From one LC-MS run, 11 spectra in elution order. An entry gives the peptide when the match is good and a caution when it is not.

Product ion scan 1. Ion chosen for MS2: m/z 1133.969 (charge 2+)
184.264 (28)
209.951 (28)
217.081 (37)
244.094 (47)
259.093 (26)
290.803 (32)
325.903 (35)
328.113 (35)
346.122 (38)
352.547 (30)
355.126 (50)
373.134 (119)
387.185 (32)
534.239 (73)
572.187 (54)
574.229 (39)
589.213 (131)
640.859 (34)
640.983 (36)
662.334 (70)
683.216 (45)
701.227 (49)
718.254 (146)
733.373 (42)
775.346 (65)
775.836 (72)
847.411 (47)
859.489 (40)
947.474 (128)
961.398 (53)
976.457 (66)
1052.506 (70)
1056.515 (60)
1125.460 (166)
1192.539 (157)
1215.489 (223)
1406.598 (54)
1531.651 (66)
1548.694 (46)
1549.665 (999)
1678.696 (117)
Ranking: {"SEENEEPMETDQ[Deamidated]NAKEEEK": 0.90, "SEENEEPMETDQN[Deamidated]AKEEEK": 0.05}
Modified residues: deamidation on Q12
Backbone bonds with an ion: 10 of 18
Organism: Homo sapiens
Peak identities for the leading candidate: y4 = 534.239 | y5 = 662.334 | y6 = 733.373 | y7 = 847.411 | y8 = 976.457 | y10 = 1192.539 | y13 = 1549.665 | y13 2+ = 775.346 | y14 = 1678.696 | y16 2+ = 961.398 | b2 = 217.081 | b3 = 346.122 | b5 = 589.213 | b6 = 718.254 | y3-H2O = 387.185 | y13-H2O = 1531.651 | b3-H2O = 328.113 | b5-NH3 = 572.187 | b6-NH3 = 701.227 | p-NH3 2+ = 1125.460 | int. EN = 244.094 | int. EE = 259.093 | int. EEN-H2O = 355.126 | int. EEN = 373.134

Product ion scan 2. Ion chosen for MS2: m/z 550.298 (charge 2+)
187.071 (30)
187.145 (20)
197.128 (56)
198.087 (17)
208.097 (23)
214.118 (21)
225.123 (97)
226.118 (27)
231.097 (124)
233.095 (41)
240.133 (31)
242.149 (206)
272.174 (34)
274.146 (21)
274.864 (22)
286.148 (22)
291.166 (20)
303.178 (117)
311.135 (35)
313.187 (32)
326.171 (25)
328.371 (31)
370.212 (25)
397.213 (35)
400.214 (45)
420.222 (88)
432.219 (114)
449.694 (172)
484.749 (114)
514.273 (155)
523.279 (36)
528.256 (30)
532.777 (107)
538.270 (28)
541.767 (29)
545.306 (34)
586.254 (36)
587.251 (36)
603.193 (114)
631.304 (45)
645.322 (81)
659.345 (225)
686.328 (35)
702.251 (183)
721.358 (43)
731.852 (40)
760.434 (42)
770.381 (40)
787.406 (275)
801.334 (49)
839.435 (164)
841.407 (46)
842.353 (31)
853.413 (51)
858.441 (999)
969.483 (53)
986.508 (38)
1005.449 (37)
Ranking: {"LQAQNIQ[Deamidated]QR": 0.98}
Modified residues: deamidation on Q7
Backbone bonds with an ion: 7 of 8
Organism: Homo sapiens
Peak identities: y2 = 303.178 | y3 = 432.219 | y4 = 545.306 | y5 = 659.345 | y6 = 787.406 | y7 = 858.441 | y8 = 986.508 | b2 = 242.149 | b3 = 313.187 | y2-NH3 = 286.148 | y6-NH3 = 770.381 | b2-NH3 = 225.123

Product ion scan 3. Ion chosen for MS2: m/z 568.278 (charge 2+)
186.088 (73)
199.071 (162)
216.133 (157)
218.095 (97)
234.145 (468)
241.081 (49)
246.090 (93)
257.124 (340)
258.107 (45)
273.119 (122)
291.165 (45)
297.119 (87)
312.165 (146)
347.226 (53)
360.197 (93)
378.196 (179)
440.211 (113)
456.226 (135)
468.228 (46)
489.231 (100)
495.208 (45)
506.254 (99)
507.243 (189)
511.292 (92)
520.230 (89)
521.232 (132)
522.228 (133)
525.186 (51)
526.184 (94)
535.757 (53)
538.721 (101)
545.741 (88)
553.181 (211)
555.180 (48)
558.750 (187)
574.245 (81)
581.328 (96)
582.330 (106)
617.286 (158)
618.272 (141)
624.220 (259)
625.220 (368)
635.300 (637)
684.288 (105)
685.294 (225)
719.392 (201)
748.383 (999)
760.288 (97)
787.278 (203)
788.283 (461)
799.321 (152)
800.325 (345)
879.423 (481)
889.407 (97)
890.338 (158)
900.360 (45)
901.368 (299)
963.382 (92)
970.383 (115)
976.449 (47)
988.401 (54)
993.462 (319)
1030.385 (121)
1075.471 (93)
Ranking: {"AANMLQQ[Deamidated]SGSK": 0.75, "AANMLQ[Deamidated]QSGSK": 0.20}
Organism: Homo sapiens
Peak identities for the leading candidate: y2 = 234.145 | y3 = 291.165 | y4 = 378.196 | y5 = 507.243 | y6 = 635.300 | y7 = 748.383 | y8 = 879.423 | y8 2+ = 440.211 | y9 = 993.462 | b3 = 257.124 | y2-H2O = 216.133 | y5-H2O = 489.231 | y6-H2O = 617.286 | y6-NH3 = 618.272 | y9-NH3 = 976.449 | int. AN = 186.088 | int. NM-CO = 218.095 | int. NM = 246.090 | int. QQ[Deamidated] = 258.107

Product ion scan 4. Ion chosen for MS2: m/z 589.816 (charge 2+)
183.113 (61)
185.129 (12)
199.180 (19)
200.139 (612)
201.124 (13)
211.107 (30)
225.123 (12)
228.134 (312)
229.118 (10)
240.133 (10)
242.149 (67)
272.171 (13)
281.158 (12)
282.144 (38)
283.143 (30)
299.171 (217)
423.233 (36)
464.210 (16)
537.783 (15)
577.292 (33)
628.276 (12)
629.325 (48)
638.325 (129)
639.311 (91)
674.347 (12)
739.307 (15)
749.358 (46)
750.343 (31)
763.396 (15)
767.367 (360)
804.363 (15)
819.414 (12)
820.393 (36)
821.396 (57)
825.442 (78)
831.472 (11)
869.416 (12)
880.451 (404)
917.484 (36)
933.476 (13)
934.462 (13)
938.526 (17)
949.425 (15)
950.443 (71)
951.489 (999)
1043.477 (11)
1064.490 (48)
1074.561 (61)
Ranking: {"NIAIQ[Deamidated]SQFTR": 0.85, "NIAIQSQ[Deamidated]FTR": 0.15}
Modified residues: deamidation on Q5
Backbone bonds with an ion: 5 of 9
Organism: Homo sapiens
Peak identities for the leading candidate: y3 = 423.233 | y5 = 638.325 | y6 = 767.367 | y7 = 880.451 | y8 = 951.489 | b2 = 228.134 | b3 = 299.171 | y6-H2O = 749.358 | y6-NH3 = 750.343 | y8-H2O = 933.476 | y8-NH3 = 934.462 | b2-NH3 = 211.107 | b3-H2O = 281.158 | b3-NH3 = 282.144 | a2 = 200.139 | int. IA = 185.129 | int. SQFT = 464.210

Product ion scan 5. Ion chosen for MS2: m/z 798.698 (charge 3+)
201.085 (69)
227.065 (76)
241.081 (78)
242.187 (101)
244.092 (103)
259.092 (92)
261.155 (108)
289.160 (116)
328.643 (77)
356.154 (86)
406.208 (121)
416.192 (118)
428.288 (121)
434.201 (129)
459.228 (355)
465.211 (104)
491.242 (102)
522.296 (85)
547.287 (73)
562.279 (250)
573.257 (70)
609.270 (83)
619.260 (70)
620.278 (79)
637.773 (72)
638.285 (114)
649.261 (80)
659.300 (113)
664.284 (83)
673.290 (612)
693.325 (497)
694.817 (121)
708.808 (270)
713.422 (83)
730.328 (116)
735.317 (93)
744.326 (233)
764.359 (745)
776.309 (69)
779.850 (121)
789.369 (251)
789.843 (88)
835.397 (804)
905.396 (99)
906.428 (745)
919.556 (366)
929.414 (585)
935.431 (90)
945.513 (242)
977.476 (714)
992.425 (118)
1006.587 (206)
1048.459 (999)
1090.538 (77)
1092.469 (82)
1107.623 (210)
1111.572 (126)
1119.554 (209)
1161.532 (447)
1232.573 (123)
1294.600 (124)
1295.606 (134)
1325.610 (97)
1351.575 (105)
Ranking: {"[Carbamyl]-SDQKKEEEEEAAAAAAMATEGGK": 0.90}
Modified residues: carbamylation on the N-terminus
Backbone bonds with an ion: 9 of 22
Organism: Homo sapiens
Peak identities: y3 = 261.155 | y5 = 491.242 | y6 = 562.279 | y7 = 693.325 | y8 = 764.359 | y9 = 835.397 | y10 = 906.428 | y11 = 977.476 | y13 = 1119.554 | int. EGG = 244.092

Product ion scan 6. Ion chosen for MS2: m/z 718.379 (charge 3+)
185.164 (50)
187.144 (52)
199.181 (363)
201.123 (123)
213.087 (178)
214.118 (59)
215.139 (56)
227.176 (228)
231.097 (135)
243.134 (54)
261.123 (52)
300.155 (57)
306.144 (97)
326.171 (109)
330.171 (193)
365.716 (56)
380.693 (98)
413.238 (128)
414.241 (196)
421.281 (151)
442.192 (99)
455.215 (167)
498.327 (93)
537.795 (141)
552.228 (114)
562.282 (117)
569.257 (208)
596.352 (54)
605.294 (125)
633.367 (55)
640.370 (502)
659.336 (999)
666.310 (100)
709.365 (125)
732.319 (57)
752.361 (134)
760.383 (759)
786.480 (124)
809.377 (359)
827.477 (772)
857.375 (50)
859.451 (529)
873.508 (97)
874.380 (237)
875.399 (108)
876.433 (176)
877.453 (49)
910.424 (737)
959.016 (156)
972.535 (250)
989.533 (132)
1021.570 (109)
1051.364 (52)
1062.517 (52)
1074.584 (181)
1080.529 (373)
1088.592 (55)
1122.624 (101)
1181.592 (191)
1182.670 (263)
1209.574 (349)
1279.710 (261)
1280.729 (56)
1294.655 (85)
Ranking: {"AAYPDLENPPLLVTPSQ[Deamidated]QAK": 0.45, "AAYPDLENPPLLVTPSQQ[Deamidated]AK": 0.45}
Organism: Homo sapiens
Peak identities for the leading candidate: y5 = 562.282 | y6 = 659.336 | y6 2+ = 330.171 | y7 = 760.383 | y7 2+ = 380.693 | y8 = 859.451 | y9 = 972.535 | y11 = 1182.670 | y12 = 1279.710 | y12 2+ = 640.370 | b3 = 306.144 | b11 = 1181.592 | b12 = 1294.655 | y2-NH3 = 201.123 | b8-NH3 = 857.375 | int. PDL = 326.171 | int. PPLL = 421.281 | int. PSQ[Deamidated]Q = 442.192 | int. PDLE = 455.215 | int. PDLEN = 569.257 | int. PDLENP = 666.310

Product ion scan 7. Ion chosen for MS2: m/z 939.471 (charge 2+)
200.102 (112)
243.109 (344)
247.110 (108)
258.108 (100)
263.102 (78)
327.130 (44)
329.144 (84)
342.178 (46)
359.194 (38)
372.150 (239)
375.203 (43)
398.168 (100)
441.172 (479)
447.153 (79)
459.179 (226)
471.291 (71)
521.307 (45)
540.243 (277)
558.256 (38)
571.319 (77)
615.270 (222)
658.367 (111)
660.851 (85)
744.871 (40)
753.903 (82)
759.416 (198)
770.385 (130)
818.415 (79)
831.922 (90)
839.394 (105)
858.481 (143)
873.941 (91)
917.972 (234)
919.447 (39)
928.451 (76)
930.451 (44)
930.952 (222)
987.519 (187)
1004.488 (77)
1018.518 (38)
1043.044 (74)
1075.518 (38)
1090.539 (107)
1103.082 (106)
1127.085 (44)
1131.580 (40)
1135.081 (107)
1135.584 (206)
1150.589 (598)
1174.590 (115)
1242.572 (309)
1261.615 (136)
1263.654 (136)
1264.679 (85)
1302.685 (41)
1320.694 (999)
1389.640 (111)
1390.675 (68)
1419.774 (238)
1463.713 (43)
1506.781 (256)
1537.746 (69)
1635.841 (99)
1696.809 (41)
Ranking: {"[Carbamyl]-AQESVGIYEVTHQFVK": 0.99}
Modified residues: carbamylation on the N-terminus
Backbone bonds with an ion: 11 of 15
Organism: Homo sapiens
Peak identities: y4 = 521.307 | y5 = 658.367 | y6 = 759.416 | y7 = 858.481 | y8 = 987.519 | y9 = 1150.589 | y10 = 1263.654 | y11 = 1320.694 | y11 2+ = 660.851 | y12 = 1419.774 | y13 = 1506.781 | y13 2+ = 753.903 | y14 = 1635.841 | y14 2+ = 818.415 | b2 = 243.109 | b3 = 372.150 | b4 = 459.179 | b5 = 558.256 | b6 = 615.270 | y11-H2O = 1302.685 | y15-NH3 2+ = 873.941 | b4-H2O = 441.172 | b5-H2O = 540.243 | p-NH3 2+ = 930.952 | int. QE = 258.108 | int. QFV = 375.203

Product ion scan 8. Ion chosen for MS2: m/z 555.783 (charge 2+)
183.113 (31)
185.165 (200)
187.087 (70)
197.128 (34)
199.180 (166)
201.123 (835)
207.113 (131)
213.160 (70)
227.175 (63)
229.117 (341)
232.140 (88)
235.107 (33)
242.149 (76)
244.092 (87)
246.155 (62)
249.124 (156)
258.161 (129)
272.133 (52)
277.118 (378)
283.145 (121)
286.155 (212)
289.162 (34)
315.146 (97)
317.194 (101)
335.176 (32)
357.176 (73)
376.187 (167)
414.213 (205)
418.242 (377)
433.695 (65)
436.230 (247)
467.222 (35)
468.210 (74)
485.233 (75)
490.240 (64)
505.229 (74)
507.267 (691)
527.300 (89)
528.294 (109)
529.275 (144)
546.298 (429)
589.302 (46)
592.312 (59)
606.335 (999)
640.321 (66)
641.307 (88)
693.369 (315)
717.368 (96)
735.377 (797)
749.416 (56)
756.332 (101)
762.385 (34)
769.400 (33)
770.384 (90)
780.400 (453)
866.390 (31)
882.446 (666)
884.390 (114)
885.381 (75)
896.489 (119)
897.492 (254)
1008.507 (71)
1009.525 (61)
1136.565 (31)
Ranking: {"DLFQ[Deamidated]VAFNR": 0.99}
Modified residues: deamidation on Q4
Backbone bonds with an ion: 6 of 8
Organism: Homo sapiens
Peak identities: y2 = 289.162 | y3 = 436.230 | y4 = 507.267 | y5 = 606.335 | y6 = 735.377 | y7 = 882.446 | b2 = 229.117 | b3 = 376.187 | b4 = 505.229 | y2-NH3 = 272.133 | y4-NH3 = 490.240 | a2 = 201.123 | int. FQ[Deamidated]-CO = 249.124 | int. FQ[Deamidated] = 277.118

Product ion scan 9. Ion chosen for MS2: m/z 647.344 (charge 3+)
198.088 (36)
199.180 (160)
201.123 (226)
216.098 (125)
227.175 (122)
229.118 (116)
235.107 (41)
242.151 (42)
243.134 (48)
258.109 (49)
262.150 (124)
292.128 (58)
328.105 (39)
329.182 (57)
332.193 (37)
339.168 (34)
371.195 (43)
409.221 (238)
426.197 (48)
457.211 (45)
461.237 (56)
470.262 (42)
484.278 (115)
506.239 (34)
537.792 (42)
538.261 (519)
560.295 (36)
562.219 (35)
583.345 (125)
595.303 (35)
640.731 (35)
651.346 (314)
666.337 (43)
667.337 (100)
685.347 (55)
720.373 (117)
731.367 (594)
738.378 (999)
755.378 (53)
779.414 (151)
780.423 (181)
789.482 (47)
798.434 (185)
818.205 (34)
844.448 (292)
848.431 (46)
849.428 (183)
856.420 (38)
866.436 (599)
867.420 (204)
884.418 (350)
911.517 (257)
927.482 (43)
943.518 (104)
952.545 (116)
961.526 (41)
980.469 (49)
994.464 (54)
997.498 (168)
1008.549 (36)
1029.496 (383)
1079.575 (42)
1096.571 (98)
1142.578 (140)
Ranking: {"LLQ[Deamidated]QVSQIYQSIEFSR": 0.60, "LLQQ[Deamidated]VSQIYQSIEFSR": 0.40}
Organism: Homo sapiens
Peak identities for the leading candidate: y2 = 262.150 | y3 = 409.221 | y4 = 538.261 | y5 = 651.346 | y6 = 738.378 | y7 = 866.436 | y8 = 1029.496 | y9 = 1142.578 | b2 = 227.175 | b4 = 484.278 | b5 = 583.345 | b7 = 798.434 | b8 = 911.517 | y6-H2O = 720.373 | y7-H2O = 848.431 | b7-H2O = 780.423 | a2 = 199.180 | int. SQ-H2O = 198.088 | int. SI = 201.123 | int. SQ = 216.098 | int. FS = 235.107 | int. QI = 242.151 | int. LQ[Deamidated] = 243.134 | int. Q[Deamidated]Q = 258.109 | int. YQ = 292.128 | int. SQI = 329.182 | int. LQ[Deamidated]Q = 371.195 | int. LQ[Deamidated]QV = 470.262

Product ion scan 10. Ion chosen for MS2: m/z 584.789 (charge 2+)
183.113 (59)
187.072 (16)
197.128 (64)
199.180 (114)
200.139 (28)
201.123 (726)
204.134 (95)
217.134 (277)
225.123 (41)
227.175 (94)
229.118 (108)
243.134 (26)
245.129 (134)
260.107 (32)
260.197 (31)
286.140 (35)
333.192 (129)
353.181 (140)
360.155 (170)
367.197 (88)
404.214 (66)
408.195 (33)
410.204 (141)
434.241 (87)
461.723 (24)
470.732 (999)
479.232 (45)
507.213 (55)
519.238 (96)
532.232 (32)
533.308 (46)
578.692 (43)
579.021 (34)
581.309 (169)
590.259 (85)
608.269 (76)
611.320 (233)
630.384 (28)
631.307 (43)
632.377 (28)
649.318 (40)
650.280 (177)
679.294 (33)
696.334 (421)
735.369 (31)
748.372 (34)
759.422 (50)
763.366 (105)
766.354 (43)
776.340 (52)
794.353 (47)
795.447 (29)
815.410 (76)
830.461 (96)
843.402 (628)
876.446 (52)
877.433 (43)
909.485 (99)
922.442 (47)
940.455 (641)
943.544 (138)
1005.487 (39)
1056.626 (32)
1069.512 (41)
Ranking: {"N[Deamidated]LPFDFTWK": 0.99}
Modified residues: deamidation on N1
Backbone bonds with an ion: 6 of 8
Organism: Homo sapiens
Peak identities: y2 = 333.192 | y3 = 434.241 | y4 = 581.309 | y5 = 696.334 | y6 = 843.402 | y7 = 940.455 | y7 2+ = 470.732 | b2 = 229.118 | y7-H2O = 922.442 | y7-H2O 2+ = 461.723 | a2 = 201.123 | int. PF-CO = 217.134 | int. PF = 245.129 | int. PFD = 360.155 | int. PFDFT = 608.269 | int. PFDFTW = 794.353

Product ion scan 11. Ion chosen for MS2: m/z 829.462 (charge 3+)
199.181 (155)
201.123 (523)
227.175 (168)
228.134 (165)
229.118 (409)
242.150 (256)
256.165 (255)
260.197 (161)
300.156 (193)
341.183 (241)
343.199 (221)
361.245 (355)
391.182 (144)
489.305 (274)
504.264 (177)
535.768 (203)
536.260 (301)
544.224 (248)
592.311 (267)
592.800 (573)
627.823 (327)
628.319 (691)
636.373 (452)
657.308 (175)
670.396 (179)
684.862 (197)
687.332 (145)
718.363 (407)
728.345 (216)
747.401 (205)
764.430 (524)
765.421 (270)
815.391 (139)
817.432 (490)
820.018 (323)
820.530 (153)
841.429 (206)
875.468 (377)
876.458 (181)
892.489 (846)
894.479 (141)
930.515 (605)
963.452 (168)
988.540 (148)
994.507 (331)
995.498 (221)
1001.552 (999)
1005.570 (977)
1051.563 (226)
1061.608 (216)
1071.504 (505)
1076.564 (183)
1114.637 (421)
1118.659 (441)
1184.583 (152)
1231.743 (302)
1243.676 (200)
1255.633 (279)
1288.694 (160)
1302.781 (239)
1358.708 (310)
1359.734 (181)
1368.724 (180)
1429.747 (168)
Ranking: {"AALSSQQ[Deamidated]QQQLALLLQQFQTLK": 0.50, "AALSSQ[Deamidated]QQQQLALLLQQFQTLK": 0.40}
Organism: Homo sapiens
Peak identities for the leading candidate: y2 = 260.197 | y3 = 361.245 | y4 = 489.305 | y5 = 636.373 | y6 = 764.430 | y7 = 892.489 | y8 = 1005.570 | y9 = 1118.659 | y10 = 1231.743 | y11 = 1302.781 | b3 = 256.165 | b4 = 343.199 | b7 = 687.332 | b8 = 815.391 | b10 = 1071.504 | b11 = 1184.583 | b12 = 1255.633 | b13 = 1368.724 | y6-NH3 = 747.401 | y7-NH3 = 875.468 | y8-NH3 = 988.540

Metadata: The sample originates from Homo sapiens. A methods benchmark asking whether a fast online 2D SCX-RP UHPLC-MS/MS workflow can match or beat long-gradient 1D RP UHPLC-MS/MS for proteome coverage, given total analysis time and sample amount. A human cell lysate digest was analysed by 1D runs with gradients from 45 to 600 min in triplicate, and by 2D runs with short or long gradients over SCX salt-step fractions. Sample conditions: run type: fraction series; material: cell lysate tryptic digest; method: 2D SCX-RP UHPLC-MS/MS, long gradients; fraction: SCX 20 mM salt step. The proteins were cleaved with trypsin. Fragmentation technique: HCD.